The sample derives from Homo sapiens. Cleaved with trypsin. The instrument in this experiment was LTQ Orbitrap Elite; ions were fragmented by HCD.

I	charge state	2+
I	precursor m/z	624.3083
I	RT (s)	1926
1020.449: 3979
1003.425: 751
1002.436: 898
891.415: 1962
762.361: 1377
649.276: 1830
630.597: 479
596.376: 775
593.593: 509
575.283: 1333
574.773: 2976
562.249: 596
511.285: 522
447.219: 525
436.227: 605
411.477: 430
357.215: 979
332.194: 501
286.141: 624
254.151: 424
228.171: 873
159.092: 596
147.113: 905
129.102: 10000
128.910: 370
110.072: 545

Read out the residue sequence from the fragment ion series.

The neutral mass is 1246.602 Da for the 2+ precursor at m/z 624.3083.

The y ladder begins at 19.018 (water plus a proton) and is read from the C-terminus:
y1 147.113: +128.095 = K
y3 332.194: +185.081 = possibly A + N, or G + Q
y4 447.219: +115.025 = D
y5 562.249: +115.030 = D
y6 649.276: +87.027 = S
y7 762.361: +113.085 = L/I
y8 891.415: +129.054 = E
y9 1020.449: +129.034 = E
Beyond the last y ion, up to the whole peptide (MH+): 227.16 = possibly K + V

b ions: N-terminus first, starting mass one proton (1.007):
b2 228.171: +227.164 = possibly K + V
b3 357.215: +129.044 = E

Partial sequence: <227.164>EELSDD<185.081>K. Leu and Ile weigh the same, so both are written L.

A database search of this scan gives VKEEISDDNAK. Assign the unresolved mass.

227.164: VK, 227.163 by calculation
185.081: NA, 185.080 by calculation
Total: 1246.604 Da calculated, 1246.602 Da from the precursor.

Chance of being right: 99%
Peak assignments: 147.113 y1; 332.194 y3; 447.219 y4; 562.249 y5; 649.276 y6; 762.361 y7; 891.415 y8; 1020.449 y9; 574.773 y10²⁺; 228.171 b2; 357.215 b3; 129.102 y1-H2O; 1002.436 y9-H2O; 1003.425 y9-NH3